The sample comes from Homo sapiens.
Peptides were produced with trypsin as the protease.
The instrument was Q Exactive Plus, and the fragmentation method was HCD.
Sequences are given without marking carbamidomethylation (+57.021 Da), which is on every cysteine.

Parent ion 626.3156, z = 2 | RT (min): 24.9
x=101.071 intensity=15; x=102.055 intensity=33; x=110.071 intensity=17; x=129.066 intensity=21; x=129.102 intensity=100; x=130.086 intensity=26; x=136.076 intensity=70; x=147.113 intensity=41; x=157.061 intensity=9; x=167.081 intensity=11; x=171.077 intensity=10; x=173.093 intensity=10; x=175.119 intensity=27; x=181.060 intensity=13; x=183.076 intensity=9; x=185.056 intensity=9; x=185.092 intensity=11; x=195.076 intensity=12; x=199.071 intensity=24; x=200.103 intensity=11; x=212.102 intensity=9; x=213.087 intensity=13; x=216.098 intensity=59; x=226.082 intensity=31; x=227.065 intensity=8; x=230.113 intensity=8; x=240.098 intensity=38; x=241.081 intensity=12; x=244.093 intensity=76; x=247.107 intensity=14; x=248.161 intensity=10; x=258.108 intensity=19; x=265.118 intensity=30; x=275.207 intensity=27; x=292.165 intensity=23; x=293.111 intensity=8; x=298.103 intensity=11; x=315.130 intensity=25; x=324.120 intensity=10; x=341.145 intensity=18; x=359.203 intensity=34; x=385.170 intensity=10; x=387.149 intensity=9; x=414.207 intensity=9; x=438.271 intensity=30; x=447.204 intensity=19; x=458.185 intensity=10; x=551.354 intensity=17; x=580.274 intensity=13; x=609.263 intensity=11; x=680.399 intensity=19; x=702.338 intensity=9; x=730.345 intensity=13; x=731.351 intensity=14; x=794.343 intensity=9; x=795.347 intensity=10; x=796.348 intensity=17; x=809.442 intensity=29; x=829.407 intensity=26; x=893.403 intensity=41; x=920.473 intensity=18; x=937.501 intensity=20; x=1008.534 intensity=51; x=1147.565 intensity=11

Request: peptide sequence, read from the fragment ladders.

The precursor m/z of 626.3156 at charge 2+ translates to a neutral mass of 1250.617 Da.

With water plus a proton (19.018) as the starting point, the y ladder from the C-terminus reads:
y1 147.113: +128.095 = K
y2 275.207: +128.094 = K
y3 438.271: +163.064 = Y
y4 551.354: +113.083 = L/I
y5 680.399: +129.045 = E
y6 809.442: +129.043 = E
y7 937.501: +128.059 = Q
y8 1008.534: +71.033 = A
From: last y ion; to: whole peptide (MH+); difference: 243.09 = possibly D + Q, or E + N, or G + W

b series, reading in from the N-terminus, initial value a proton (1.007):
b2 244.093: +243.086 = possibly D + Q, or E + N, or G + W
b3 315.130: +71.037 = A

Result: (243.086 Da)AQEELYKK, incomplete where a mass is shown. L stands for leucine or isoleucine, which have the same mass.

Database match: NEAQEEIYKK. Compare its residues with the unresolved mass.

243.086: NE, 243.086 by calculation
The whole peptide comes to 1250.614 Da, against 1250.617 measured.

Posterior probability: 99%
Peak identities:
101.071 → immonium Q
102.055 → immonium E
129.102 → y1-H2O
130.086 → y1-NH3
136.076 → immonium Y
147.113 → y1
200.103 → internal AQ
216.098 → a2
226.082 → b2-H2O
227.065 → b2-NH3
230.113 → internal QE-CO
240.098 → internal QE-H2O
244.093 → b2
258.108 → internal QE
275.207 → y2
292.165 → internal YK
298.103 → b3-NH3
315.130 → b3
387.149 → internal QEE
438.271 → y3
458.185 → internal EAQE
551.354 → y4
680.399 → y5
796.348 → b7-H2O
809.442 → y6
920.473 → y7-NH3
937.501 → y7
1008.534 → y8